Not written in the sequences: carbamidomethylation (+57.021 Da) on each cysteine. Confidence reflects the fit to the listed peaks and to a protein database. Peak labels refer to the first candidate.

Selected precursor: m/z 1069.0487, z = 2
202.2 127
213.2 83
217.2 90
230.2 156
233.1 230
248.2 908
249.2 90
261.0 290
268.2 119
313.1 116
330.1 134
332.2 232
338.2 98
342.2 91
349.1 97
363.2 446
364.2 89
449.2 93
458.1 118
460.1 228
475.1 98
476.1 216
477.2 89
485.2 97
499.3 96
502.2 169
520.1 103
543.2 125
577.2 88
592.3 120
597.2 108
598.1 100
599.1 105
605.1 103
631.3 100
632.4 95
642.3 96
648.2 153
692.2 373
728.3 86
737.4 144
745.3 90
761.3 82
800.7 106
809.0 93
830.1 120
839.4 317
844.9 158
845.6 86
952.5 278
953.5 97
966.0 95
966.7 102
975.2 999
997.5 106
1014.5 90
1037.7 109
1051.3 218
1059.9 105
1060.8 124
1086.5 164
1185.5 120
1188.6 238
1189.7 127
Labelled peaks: [(248.2, "y2 +TK"), (363.2, "y3 +D"), (476.1, "y4 +I"), (605.1, "y5 +E"), (692.2, "y6 +S"), (839.4, "y7 +F"), (952.5, "y8 +I"), (1051.3, "y9 +V"), (1188.6, "y10 +H"), (844.9, "y15++"), (975.2, "y17++ +PY"), (449.2, "b4"), (520.1, "b5 +A"), (648.2, "b6 +Q"), (1086.5, "b10"), (1185.5, "b11 +V"), (268.2, "b3-H2O"), (502.2, "b5-H2O"), (631.3, "b6-NH3"), (1059.9, "prec-H2O++"), (364.2, "y3 13C"), (477.2, "y4 13C"), (953.5, "y8 13C"), (1189.7, "y10 13C")]
Interpretation: TSPYAQTVTHVIFSEIDTK
Conf.: 0.99
Mods: none
Formula: C96H149N23O32
Precursor mass error: +4.2 ppm
Explained intensity: 55%
Backbone bonds with an ion: 13 of 18
Measured neutral mass: 2136.083 Da
Stretches of unproven order: T1-S2, P3-Y4, T7-T9, T18-K19

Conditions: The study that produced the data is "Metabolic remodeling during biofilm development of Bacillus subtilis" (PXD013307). Species: Bacillus subtilis subsp. subtilis NCIB 3610 = ATCC 6051 = DSM 10. Peptides were generated by digestion with trypsin. MS2 fragmentation method: HCD. Fragment m/z values are accurate only to about 0.5.